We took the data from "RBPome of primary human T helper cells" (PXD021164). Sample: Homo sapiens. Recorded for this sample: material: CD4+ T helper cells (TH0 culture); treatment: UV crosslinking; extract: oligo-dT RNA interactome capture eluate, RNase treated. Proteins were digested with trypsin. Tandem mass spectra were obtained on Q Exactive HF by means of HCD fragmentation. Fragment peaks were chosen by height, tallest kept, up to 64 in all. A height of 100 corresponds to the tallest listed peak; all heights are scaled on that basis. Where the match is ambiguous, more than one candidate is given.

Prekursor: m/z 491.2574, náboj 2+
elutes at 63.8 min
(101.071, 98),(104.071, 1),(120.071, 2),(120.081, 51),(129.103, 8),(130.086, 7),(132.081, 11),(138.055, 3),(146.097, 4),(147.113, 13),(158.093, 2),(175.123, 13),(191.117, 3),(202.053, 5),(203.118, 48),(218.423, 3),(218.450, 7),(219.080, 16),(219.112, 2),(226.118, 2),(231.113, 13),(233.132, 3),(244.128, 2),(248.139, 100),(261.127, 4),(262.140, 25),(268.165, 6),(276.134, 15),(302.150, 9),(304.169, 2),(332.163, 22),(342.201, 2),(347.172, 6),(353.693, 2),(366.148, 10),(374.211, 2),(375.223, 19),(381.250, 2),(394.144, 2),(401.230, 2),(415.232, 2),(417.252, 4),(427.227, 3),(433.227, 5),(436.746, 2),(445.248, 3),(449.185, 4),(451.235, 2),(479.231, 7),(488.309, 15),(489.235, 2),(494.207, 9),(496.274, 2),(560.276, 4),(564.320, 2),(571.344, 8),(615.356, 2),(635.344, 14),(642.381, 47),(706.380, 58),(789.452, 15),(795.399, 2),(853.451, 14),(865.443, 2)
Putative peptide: (+57.02)-AFAM(+15.99)IIDK (very likely, 85%)
Modified residues: carbamidomethylation on the N-terminus and oxidation on M4
Chemical formula: C44H72N10O13S
Theoretical neutral mass: 980.5001 Da
Error: +0.1 ppm
Intensity explained: 78%
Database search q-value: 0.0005
Neutral mass: 980.500 Da
Labelled peaks: 101.071 is a_1+; 120.081 is imm F; 129.103 is y_1-H2O+; 130.086 is y_1-NH3+; 147.113 is y_1+; 191.117 is int(FA-CO); 219.080 is int(AM(+15.99)); 219.112 is int(FA); 233.132 is int(M(+15.99)I-CO); 244.128 is y_2-H2O+; 248.139 is a_2+; 261.127 is int(M(+15.99)I); 262.140 is y_2+; 276.134 is b_2+; 332.163 is int(AM(+15.99)I); 342.201 is int(IID); 347.172 is b_3+; 353.693 is y_6++; 366.148 is int(FAM(+15.99)); 374.211 is int(M(+15.99)II); 375.223 is y_3+; 427.227 is y_7++; 445.248 is int(AM(+15.99)II); 479.231 is int(FAM(+15.99)I); 488.309 is y_4+; 489.235 is int(M(+15.99)IID); 494.207 is b_4+; 571.344 is y_5-CH4SO+; 635.344 is y_5+; 642.381 is y_6-CH4SO+; 706.380 is y_6+; 789.452 is y_7-CH4SO+; 853.451 is y_7+